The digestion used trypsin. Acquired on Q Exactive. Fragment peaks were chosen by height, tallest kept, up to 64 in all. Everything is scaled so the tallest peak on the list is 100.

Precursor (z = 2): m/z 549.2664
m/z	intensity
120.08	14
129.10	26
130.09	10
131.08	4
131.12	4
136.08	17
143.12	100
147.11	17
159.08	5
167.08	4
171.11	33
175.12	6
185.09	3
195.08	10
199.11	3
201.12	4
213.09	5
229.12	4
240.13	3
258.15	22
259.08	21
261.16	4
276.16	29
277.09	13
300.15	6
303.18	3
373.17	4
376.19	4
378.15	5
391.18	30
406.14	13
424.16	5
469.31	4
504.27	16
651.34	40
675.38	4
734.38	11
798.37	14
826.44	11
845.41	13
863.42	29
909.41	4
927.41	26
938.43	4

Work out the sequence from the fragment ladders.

Neutral precursor mass: 1096.518 Da, from m/z 549.2664 at charge 2+.

y series (read from the C-terminus; start 19.018, water plus a proton):
y1 147.11: +128.09 = K
y2 276.16: +129.05 = E
y3 391.18: +115.02 = D
y4 504.27: +113.09 = L/I
y5 651.34: +147.07 = F
y6 798.37: +147.03 = M(+15.99)
y7 927.41: +129.04 = E
Delta mass, final y ion to intact peptide (MH+): 170.12 = a gap (could be A + V, or G + L/I, in either order)

b fragments, read from the N-terminus, starting with one proton (1.007):
b2 171.11: +170.10 = a gap (could be A + V, or G + L/I, in either order)
b3 300.15: +129.04 = E

These singly charged ions give only part of the sequence: <gap 170.10>EM(+15.99)FLDEK. Mass does not tell L from I, so L stands for either.

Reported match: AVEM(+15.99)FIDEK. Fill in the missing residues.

170.10 Da is AV, whose residues add up to 170.106.
The whole peptide comes to 1096.511 Da, against 1096.518 measured.

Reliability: 0.99
Annotated peaks:
- 120.08: F immonium
- 129.10: y1-18
- 130.09: y1-17
- 143.12: a2
- 147.11: y1
- 171.11: b2
- 201.12: int. VE-28
- 229.12: int. VE
- 258.15: y2-18
- 259.08: int. EM(+15.99)-18
- 261.16: int. FI
- 276.16: y2
- 277.09: int. EM(+15.99)
- 300.15: b3
- 373.17: y3-18
- 391.18: y3
- 406.14: int. EM(+15.99)F-18
- 424.16: int. EM(+15.99)F
- 504.27: y4
- 651.34: y5
- 734.38: y6-64
- 798.37: y6
- 909.41: y7-18
- 927.41: y7